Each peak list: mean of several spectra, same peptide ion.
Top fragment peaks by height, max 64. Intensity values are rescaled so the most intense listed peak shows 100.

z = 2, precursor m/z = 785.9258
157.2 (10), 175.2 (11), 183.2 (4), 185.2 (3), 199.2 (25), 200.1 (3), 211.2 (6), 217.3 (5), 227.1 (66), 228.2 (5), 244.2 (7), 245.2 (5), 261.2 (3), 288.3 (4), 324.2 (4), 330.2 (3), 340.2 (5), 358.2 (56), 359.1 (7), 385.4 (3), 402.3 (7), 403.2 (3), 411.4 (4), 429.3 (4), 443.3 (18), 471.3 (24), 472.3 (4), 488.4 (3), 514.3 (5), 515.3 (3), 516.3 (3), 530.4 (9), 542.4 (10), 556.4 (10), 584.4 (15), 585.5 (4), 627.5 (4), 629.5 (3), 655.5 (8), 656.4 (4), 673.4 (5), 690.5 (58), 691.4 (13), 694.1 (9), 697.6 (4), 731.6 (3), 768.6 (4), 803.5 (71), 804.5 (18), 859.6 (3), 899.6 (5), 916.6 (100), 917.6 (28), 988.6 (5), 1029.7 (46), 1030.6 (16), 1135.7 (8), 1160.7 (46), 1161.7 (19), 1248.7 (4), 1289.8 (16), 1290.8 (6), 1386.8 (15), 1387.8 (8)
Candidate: ALPEMILIC[Carbamidomethyl]QNLR
Match probability: 99%
Chemical formula: C68H119N19O19S2
Annotated peaks: 175.2 = y1; 288.3 = y2; 402.3 = y3; 530.4 = y4; 690.5 = y5; 803.5 = y6; 916.6 = y7; 1029.7 = y8; 1160.7 = y9; 1289.8 = y10; 1386.8 = y11; 694.1 = y11++; 185.2 = b2; 411.4 = b4; 542.4 = b5; 655.5 = b6; 768.6 = b7; 385.4 = y3-NH3; 673.4 = y5-NH3; 899.6 = y7-NH3; 514.3 = a5; 627.5 = a6; 157.2 = y1-H2O or a2; 656.4 = b6 isotope; 691.4 = y5 isotope; 804.5 = y6 isotope; 917.6 = y7 isotope; 1030.6 = y8 isotope; 1161.7 = y9 isotope; 1290.8 = y10 isotope; 1387.8 = y11 isotope

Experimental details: The sample analysed here came from Zea mays. These are HCD spectra. Expect fragment mass errors of up to 0.5 m/z.